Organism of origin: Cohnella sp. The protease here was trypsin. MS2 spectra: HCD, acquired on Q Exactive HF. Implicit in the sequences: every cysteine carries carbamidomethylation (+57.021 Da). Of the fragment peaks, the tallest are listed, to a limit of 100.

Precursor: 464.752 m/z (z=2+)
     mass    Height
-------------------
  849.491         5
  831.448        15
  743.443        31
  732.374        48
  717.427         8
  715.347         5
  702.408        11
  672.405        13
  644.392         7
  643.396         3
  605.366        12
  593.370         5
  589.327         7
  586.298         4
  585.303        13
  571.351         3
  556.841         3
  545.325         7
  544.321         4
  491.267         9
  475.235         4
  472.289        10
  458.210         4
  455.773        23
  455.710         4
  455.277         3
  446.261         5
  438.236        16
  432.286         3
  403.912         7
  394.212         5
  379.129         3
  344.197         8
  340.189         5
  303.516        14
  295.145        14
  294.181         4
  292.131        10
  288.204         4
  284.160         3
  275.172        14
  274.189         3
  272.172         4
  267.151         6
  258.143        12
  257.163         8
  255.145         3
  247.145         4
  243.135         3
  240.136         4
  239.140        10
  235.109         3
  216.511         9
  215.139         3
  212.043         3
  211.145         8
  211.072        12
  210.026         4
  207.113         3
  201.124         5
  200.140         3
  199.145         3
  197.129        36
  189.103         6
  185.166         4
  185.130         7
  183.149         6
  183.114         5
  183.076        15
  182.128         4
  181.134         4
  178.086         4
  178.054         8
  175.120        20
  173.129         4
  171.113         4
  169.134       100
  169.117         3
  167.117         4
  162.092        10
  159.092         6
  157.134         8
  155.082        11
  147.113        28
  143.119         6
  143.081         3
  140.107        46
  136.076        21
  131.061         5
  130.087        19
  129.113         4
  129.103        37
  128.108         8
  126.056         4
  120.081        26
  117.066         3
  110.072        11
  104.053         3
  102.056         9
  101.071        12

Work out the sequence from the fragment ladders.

Precursor record: m/z 464.752 | charge 2+ | neutral mass 927.489 Da.

y series, C-terminal residue first, counted from water plus a proton (19.018):
y1 147.113: +128.095 = K
y2 275.172: +128.059 = Q
y3 438.236: +163.064 = Y
y4 585.303: +147.067 = F
y5 732.374: +147.071 = F
y6 831.448: +99.074 = V
Gap between the last y ion and the whole peptide (MH+): 97.05 = P

In the b series, reading runs from the N-terminus and begins at a proton (1.007):
b2 197.129: +196.122 = possibly P + V
b3 344.197: +147.068 = F
b4 491.267: +147.070 = F
Mass difference, last b ion to MH+ minus H2O: 419.22 = an unassigned stretch

Calculated mass 927.485 Da; matched peptide PVFFYQK.

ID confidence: 0.99
Labelled peaks:
m/z 147.113: y1+
m/z 275.172: y2+
m/z 438.236: y3+
m/z 585.303: y4+
m/z 732.374: y5+
m/z 831.448: y6+
m/z 197.129: b2+
m/z 344.197: b3+
m/z 491.267: b4+
m/z 129.103: y1-H2O+
m/z 130.087: y1-NH3+
m/z 257.163: y2-H2O+
m/z 258.143: y2-NH3+
m/z 715.347: y5-NH3+
m/z 169.134: a2+
m/z 394.212: internal VFF
m/z 458.210: internal FFY
m/z 101.071: immonium Q
m/z 120.081: immonium F
m/z 136.076: immonium Y